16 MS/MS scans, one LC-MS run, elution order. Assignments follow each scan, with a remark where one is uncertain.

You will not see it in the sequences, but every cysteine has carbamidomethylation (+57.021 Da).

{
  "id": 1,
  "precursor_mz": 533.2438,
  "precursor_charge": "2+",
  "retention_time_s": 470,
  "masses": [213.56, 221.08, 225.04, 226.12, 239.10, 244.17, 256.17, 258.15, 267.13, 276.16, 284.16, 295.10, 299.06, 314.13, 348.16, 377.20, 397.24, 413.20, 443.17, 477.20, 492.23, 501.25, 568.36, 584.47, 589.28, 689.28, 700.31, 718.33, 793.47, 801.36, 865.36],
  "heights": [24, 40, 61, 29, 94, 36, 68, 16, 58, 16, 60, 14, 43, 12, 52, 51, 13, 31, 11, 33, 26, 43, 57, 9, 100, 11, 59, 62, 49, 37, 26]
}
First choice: K(+72.02)M(+15.99)EPDTEK
Conf.: probable
Next best: none
Mods: lactylation on K1 and oxidation on M2
Backbone bonds with an ion: 6 of 7
Identified fragments:
| m/z | ion |
|---|---|
| 258.15 | y2-H2O |
| 276.16 | y2 |
| 284.16 | b2-CH4SO |
| 314.13 | internal PDT |
| 348.16 | b2 |
| 377.20 | y3 |
| 413.20 | b3-CH4SO |
| 443.17 | internal EPDT |
| 477.20 | b3 |
| 492.23 | y4 |
| 501.25 | precursor-CH4SO++ |
| 589.28 | y5 |
| 689.28 | b5 |
| 700.31 | y6-H2O |
| 718.33 | y6 |
| 801.36 | y7-CH4SO |
| 865.36 | y7 |

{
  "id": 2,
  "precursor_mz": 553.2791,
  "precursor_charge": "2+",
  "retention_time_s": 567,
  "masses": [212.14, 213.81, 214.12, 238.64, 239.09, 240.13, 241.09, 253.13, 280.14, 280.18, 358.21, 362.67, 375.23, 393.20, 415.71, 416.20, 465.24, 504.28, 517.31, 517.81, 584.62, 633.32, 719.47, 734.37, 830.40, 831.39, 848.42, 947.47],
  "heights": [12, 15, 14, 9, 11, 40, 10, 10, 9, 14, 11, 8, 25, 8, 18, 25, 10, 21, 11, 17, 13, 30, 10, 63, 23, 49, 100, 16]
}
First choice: GTVNTEEK(+72.02)R
Conf.: probable
Next best: none
Mods: lactylation on K8
Backbone bonds with an ion: 6 of 8
Identified fragments:
| m/z | ion |
|---|---|
| 214.12 | internal VN |
| 240.13 | b3-H2O |
| 358.21 | y2-NH3 |
| 375.23 | y2 |
| 415.71 | y6-H2O++ |
| 416.20 | y6-NH3++ |
| 465.24 | y7-H2O++ |
| 504.28 | y3 |
| 633.32 | y4 |
| 734.37 | y5 |
| 830.40 | y6-H2O |
| 831.39 | y6-NH3 |
| 848.42 | y6 |
| 947.47 | y7 |

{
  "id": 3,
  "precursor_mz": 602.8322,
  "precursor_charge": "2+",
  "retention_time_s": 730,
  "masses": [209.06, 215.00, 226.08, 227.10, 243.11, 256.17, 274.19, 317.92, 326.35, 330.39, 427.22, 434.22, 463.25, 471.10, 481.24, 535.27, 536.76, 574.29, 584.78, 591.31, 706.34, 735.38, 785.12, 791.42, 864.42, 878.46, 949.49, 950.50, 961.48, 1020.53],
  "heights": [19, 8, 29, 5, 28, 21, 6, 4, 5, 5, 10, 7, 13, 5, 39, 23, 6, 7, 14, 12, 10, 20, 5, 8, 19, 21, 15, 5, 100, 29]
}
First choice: ALAASK(+72.02)QGSATK
Conf.: probable
Next best: none
Mods: lactylation on K6
Backbone bonds with an ion: 6 of 11
Identified fragments:
| m/z | ion |
|---|---|
| 256.17 | b3 |
| 463.25 | y5 |
| 574.29 | y6-NH3 |
| 591.31 | y6 |
| 791.42 | y7 |
| 878.46 | y8 |
| 949.49 | y9 |
| 1020.53 | y10 |

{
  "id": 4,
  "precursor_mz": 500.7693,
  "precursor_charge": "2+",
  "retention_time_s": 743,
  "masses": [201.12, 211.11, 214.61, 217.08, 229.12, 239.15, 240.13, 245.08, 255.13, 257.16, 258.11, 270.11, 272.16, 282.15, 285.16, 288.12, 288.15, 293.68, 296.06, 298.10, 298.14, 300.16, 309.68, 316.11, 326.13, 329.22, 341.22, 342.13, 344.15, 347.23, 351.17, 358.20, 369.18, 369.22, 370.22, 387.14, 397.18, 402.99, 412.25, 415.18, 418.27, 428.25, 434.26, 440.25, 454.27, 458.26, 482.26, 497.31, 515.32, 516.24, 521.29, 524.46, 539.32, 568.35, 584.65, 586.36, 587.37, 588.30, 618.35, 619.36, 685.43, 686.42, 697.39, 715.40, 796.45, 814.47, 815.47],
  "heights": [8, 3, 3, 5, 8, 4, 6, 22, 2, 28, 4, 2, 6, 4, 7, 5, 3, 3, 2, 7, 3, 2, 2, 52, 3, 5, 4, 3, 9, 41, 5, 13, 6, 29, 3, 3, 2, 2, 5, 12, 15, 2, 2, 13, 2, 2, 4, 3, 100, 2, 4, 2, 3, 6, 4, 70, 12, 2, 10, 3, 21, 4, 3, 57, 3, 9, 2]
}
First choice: ADEVAPAK(+72.02)K
Conf.: favoured
Next best: ADEVAPAKK(+72.02) (outside chance)
Positional isomers that this scan does not fully resolve.
Identified fragments (top candidate):
| m/z | ion |
|---|---|
| 201.12 | internal EV-CO |
| 211.11 | internal EV-H2O |
| 217.08 | internal DE-CO |
| 229.12 | internal EV |
| 240.13 | internal APA |
| 245.08 | internal DE |
| 272.16 | internal AK(+72.02) |
| 282.15 | internal EVA-H2O |
| 288.12 | a3 |
| 293.68 | y5++ |
| 298.10 | b3-H2O |
| 300.16 | internal EVA |
| 316.11 | b3 |
| 326.13 | internal DEV-H2O |
| 329.22 | y2-H2O |
| 344.15 | internal DEV |
| 347.23 | y2 |
| 397.18 | b4-H2O |
| 415.18 | b4 |
| 418.27 | y3 |
| 440.25 | internal APAK(+72.02) |
| 497.31 | y4-H2O |
| 515.32 | y4 |
| 586.36 | y5 |
| 685.43 | y6 |
| 796.45 | y7-H2O |
| 814.47 | y7 |

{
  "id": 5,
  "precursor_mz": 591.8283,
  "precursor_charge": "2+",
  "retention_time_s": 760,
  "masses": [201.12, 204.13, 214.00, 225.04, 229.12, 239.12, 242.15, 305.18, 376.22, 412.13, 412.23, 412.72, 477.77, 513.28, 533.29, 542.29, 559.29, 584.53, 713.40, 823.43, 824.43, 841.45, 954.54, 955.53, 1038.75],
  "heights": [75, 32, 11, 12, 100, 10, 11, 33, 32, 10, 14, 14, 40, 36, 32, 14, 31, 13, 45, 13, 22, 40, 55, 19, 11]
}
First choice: VEIQK(+72.02)HATGK
Conf.: probable
Next best: none
Mods: lactylation on K5
Backbone bonds with an ion: 8 of 9
Identified fragments:
| m/z | ion |
|---|---|
| 201.12 | a2 |
| 204.13 | y2 |
| 229.12 | b2 |
| 242.15 | internal IQ |
| 305.18 | y3 |
| 376.22 | y4 |
| 412.23 | y7-H2O++ |
| 412.72 | y7-NH3++ |
| 477.77 | y8++ |
| 513.28 | y5 |
| 533.29 | y9-H2O++ |
| 542.29 | y9++ |
| 713.40 | y6 |
| 824.43 | y7-NH3 |
| 841.45 | y7 |
| 954.54 | y8 |

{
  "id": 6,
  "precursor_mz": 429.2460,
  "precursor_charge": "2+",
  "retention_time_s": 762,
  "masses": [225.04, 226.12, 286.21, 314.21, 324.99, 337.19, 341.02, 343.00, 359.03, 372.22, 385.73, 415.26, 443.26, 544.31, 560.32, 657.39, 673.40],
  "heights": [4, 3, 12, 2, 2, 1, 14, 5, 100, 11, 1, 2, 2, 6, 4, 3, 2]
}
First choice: SPLGQK(+72.02)R
Conf.: uncertain
Next best: none
Identified fragments:
| m/z | ion |
|---|---|
| 337.19 | b4-H2O |
| 385.73 | y6++ |
| 560.32 | y4 |
| 673.40 | y5 |

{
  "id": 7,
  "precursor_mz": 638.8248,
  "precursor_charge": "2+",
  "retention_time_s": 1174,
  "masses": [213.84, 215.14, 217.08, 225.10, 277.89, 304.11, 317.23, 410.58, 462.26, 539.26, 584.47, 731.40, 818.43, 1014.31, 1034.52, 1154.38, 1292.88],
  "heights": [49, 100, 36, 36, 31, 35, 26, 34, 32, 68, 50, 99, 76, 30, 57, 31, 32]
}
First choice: ELTDSPATSK(+72.02)R
Conf.: uncertain
Next best: none
Identified fragments:
| m/z | ion |
|---|---|
| 215.14 | a2 |
| 217.08 | internal TD |
| 304.11 | internal TDS |
| 462.26 | y3 |
| 731.40 | y6 |
| 818.43 | y7 |
| 1034.52 | y9 |

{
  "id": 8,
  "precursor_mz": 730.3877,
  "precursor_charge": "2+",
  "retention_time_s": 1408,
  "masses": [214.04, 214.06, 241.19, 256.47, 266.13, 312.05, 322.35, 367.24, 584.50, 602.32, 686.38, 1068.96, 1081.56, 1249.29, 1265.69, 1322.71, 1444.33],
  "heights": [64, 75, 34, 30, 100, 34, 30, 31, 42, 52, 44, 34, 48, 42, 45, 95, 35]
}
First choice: HGAITNTK(+72.02)VQYR
Conf.: uncertain
Next best: none
Identified fragments:
| m/z | ion |
|---|---|
| 266.13 | b3 |
| 1081.56 | y8 |
| 1265.69 | y10 |
| 1322.71 | y11 |

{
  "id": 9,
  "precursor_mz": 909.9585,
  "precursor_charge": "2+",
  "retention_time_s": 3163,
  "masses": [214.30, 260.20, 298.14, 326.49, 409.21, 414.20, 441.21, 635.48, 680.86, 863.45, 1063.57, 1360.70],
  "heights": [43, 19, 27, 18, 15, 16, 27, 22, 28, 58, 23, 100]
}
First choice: GGVTGSPEASISGSK(+72.02)GDLK
Conf.: outside chance
Next best: none
Identified fragments:
| m/z | ion |
|---|---|
| 260.20 | y2 |
| 298.14 | internal PEA |
| 441.21 | b6-H2O |
| 680.86 | y13++ |
| 863.45 | y8 |
| 1063.57 | y10 |
| 1360.70 | y13 |

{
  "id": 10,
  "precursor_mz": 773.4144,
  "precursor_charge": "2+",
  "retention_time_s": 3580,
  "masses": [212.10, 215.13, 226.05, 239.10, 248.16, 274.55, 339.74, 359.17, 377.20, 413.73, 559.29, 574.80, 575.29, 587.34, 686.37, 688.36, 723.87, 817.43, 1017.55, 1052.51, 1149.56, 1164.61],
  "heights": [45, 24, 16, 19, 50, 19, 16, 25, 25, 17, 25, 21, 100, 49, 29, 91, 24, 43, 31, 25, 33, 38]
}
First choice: VAPNFK(+72.02)TEPIETK
Conf.: favoured
Next best: none
Identified fragments:
| m/z | ion |
|---|---|
| 212.10 | internal PN |
| 248.16 | y2 |
| 359.17 | internal PNF |
| 377.20 | y3 |
| 559.29 | internal PNFK(+72.02) |
| 587.34 | y5 |
| 688.36 | y11++ |
| 723.87 | y12++ |
| 817.43 | y7 |
| 1017.55 | y8 |
| 1164.61 | y9 |

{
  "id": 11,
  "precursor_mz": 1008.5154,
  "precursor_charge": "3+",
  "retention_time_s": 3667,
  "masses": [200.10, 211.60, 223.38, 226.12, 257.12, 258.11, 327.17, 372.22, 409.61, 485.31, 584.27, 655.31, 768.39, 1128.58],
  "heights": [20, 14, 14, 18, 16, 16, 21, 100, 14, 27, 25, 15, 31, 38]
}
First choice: no peptide assigned

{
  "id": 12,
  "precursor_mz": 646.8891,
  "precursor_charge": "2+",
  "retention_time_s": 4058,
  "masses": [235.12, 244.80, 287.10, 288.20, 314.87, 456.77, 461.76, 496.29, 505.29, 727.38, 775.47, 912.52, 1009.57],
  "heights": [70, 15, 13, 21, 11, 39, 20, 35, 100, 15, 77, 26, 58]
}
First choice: IGLPHSIK(+72.02)LSR
Conf.: outside chance
Next best: none
Identified fragments:
| m/z | ion |
|---|---|
| 235.12 | internal PH |
| 456.77 | y7++ |
| 496.29 | y8-H2O++ |
| 505.29 | y8++ |
| 775.47 | y6 |
| 912.52 | y7 |
| 1009.57 | y8 |

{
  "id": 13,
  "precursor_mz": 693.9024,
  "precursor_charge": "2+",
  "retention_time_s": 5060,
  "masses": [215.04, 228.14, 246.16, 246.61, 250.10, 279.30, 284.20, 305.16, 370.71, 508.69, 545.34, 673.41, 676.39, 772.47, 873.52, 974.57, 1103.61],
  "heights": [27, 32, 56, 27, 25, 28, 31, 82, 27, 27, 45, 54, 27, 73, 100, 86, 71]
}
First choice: GLLETTVQK(+72.02)VAR
Conf.: probable
Next best: none
Mods: lactylation on K9
Backbone bonds with an ion: 7 of 11
Identified fragments:
| m/z | ion |
|---|---|
| 228.14 | internal VQ |
| 246.16 | y2 |
| 284.20 | b3 |
| 545.34 | y4 |
| 673.41 | y5 |
| 772.47 | y6 |
| 873.52 | y7 |
| 974.57 | y8 |
| 1103.61 | y9 |

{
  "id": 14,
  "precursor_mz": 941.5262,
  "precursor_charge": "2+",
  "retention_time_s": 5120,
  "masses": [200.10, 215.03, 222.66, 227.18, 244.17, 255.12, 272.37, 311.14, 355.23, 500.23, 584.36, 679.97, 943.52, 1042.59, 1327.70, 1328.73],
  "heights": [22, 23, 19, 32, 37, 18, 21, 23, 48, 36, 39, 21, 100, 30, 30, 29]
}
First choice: LLQAQGVEVPSK(+72.02)DSLPK picked at isotope +1
Conf.: uncertain
Next best: none
Identified fragments:
| m/z | ion |
|---|---|
| 200.10 | internal QA |
| 227.18 | b2 |
| 244.17 | y2 |
| 355.23 | b3 |
| 500.23 | internal PSK(+72.02)D |
| 943.52 | y8 |
| 1042.59 | y9 |
| 1327.70 | y12 |

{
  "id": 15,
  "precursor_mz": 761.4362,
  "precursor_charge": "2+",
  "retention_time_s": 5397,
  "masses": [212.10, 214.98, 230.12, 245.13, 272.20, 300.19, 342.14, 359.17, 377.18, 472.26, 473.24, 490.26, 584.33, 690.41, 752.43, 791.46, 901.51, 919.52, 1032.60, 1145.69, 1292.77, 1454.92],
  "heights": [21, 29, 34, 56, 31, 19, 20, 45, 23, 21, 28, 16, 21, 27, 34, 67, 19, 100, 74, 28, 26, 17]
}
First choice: QTFLLQTTK(+72.02)LTR
Conf.: probable
Next best: none
Mods: lactylation on K9
Backbone bonds with an ion: 6 of 11
Identified fragments:
| m/z | ion |
|---|---|
| 212.10 | b2-H2O |
| 230.12 | b2 |
| 359.17 | b3-H2O |
| 377.18 | b3 |
| 472.26 | b4-H2O |
| 473.24 | b4-NH3 |
| 490.26 | b4 |
| 690.41 | y5 |
| 752.43 | precursor-H2O++ |
| 791.46 | y6 |
| 901.51 | y7-H2O |
| 919.52 | y7 |
| 1032.60 | y8 |
| 1145.69 | y9 |
| 1292.77 | y10 |

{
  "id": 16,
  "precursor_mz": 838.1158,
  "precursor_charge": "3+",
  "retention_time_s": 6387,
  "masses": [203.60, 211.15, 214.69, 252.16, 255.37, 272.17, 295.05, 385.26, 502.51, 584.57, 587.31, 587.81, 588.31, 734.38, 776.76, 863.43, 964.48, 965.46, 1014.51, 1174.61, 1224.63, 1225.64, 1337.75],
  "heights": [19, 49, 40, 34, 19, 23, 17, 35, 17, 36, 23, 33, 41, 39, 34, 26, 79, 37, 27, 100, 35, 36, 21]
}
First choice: VTGNFK(+72.02)HASPILPITEFSDIPR picked at isotope +1
Conf.: uncertain
Next best: none
Identified fragments:
| m/z | ion |
|---|---|
| 211.15 | internal PI |
| 272.17 | y2 |
| 385.26 | y3 |
| 587.31 | y5 |
| 587.81 | y10++ |
| 588.31 | y10++ isotope |
| 734.38 | y6 |
| 863.43 | y7 |
| 964.48 | y8 |
| 1014.51 | b9 |
| 1174.61 | y10 |
| 1224.63 | b11 |

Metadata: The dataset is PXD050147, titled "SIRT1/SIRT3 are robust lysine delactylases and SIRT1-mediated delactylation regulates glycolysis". The sample was taken from Homo sapiens. Sample details: strain: HepG2; material: cells; health: hepatoblastoma; genotype: wild type; extract: lysine lactylation peptide enrichment (pan anti-Kla). Protease for the digest: trypsin. Spectra from Q Exactive HF, fragmentation method HCD.